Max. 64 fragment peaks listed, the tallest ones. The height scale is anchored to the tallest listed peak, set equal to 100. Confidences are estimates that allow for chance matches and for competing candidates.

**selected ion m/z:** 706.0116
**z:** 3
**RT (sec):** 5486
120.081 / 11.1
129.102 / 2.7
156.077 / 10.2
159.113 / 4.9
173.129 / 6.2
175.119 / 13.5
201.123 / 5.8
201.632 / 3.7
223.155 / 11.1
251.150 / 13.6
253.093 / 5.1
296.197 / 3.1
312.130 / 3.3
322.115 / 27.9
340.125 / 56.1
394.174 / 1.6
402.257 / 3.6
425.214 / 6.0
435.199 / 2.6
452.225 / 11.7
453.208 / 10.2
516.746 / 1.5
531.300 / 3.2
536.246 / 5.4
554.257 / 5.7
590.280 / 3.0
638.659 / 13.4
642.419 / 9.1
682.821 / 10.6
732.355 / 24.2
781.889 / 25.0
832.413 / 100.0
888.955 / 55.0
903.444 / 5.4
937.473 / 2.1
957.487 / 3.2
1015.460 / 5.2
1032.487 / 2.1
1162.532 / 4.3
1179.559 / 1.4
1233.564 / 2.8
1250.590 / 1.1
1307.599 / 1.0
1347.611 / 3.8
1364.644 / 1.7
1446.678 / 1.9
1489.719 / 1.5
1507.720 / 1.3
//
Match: SDHLTVVNAFEGWEEARR (very high, 99%)
Modifications: none
Chemical formula: C92H138N28O30
Intensity explained: 93%
Bonds covered: 13 of 17
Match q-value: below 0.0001
Species: Homo sapiens
Measured neutral mass: 2115.013 Da
Order taken from the database: S1-D2, G12-E14, A16-R17
Annotation: 120.08 is immonium F, 173.13 is internal TV-CO, 175.12 is y(1), 201.12 is internal TV, 201.63 is y(3)++, 223.16 is internal HL-CO, 251.15 is internal HL, 253.09 is internal DH, 312.13 is a(3), 322.12 is b(3)-H2O, 340.13 is b(3), 402.26 is y(3), 425.21 is a(4), 435.20 is b(4)-H2O, 452.23 is y(7)++, 453.21 is b(4), 516.75 is y(8)++, 531.30 is y(4), 536.25 is b(5)-H2O, 554.26 is b(5), 590.28 is y(9)++, 638.66 is y(16)+++, 682.82 is y(11)++, 732.36 is y(12)++, 781.89 is y(13)++, 832.41 is y(14)++, 888.96 is y(15)++, 903.44 is y(7), 937.47 is b(9), 957.49 is y(16)++, 1015.46 is y(8)-NH3, 1032.49 is y(8), 1162.53 is y(9)-NH3, 1179.56 is y(9), 1233.56 is y(10)-NH3, 1250.59 is y(10), 1347.61 is y(11)-NH3, 1364.64 is y(11), 1446.68 is y(12)-NH3

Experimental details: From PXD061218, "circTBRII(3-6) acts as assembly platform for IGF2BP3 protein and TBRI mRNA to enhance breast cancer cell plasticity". Source species: Homo sapiens. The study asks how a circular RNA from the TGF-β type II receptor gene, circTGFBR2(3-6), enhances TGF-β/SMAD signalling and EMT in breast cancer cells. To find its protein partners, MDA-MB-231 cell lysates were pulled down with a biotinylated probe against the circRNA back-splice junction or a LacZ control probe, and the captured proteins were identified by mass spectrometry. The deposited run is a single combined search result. The sample: strain: MDA-MB-231; material: cell lysate; extract: RNA pull-down with biotinylated antisense probe, on-bead tryptic digest. The digesting enzyme was trypsin. Tandem mass spectra were obtained on Orbitrap Exploris 480 by means of HCD fragmentation.